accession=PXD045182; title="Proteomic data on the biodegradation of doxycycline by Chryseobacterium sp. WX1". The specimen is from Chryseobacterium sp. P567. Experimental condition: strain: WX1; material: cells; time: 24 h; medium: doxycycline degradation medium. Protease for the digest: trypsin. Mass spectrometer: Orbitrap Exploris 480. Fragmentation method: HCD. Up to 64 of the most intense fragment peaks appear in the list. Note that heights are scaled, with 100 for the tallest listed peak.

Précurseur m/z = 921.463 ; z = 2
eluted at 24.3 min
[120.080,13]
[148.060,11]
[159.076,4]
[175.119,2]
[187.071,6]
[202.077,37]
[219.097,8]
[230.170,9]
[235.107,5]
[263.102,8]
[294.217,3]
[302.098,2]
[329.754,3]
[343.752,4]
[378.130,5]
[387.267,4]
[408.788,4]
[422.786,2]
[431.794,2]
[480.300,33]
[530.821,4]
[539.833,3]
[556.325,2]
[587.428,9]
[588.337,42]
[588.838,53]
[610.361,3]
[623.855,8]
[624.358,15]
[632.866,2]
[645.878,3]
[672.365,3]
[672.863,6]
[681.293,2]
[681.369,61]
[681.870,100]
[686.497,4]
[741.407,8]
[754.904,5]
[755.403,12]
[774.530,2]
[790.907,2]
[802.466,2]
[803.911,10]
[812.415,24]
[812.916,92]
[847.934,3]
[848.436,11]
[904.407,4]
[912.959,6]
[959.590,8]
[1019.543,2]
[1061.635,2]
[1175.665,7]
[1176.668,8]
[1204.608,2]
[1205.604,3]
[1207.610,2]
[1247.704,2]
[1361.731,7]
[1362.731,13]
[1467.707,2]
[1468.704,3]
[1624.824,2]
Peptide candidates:
1) [+229.1629]-K[+229.1629]VSADTDADFDAE - 0.99
Modifications: a TMT 6/10/11-plex tag on the N-terminus and a TMT 6/10/11-plex tag on K1
Chemical formula: C73[13C]8H126N16[15N]2O30
Calculated monoisotopic mass: 1840.9096 Da
Bond coverage: 10 of 12
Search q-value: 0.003
Termini: one end was not made by the enzyme
Residues the ladder does not order: S3-D5
Peak labels:
  120.080 immonium F
  148.060 y1
  219.097 y2
  230.170 cleaved tag
  302.098 internal DAD
  378.130 internal DFD
  530.821 b6^2+
  587.428 b1
  588.337 b7^2+
  588.838 b7^2+ M+1
  623.855 b8^2+
  672.365 b9-H2O^2+
  681.369 b9^2+
  681.870 b9^2+ M+1
  686.497 b2
  754.904 b10^2+
  812.415 b11^2+
  847.934 b12^2+
  959.590 b5
  1175.665 b7
  1176.668 b7 M+1
  1361.731 b9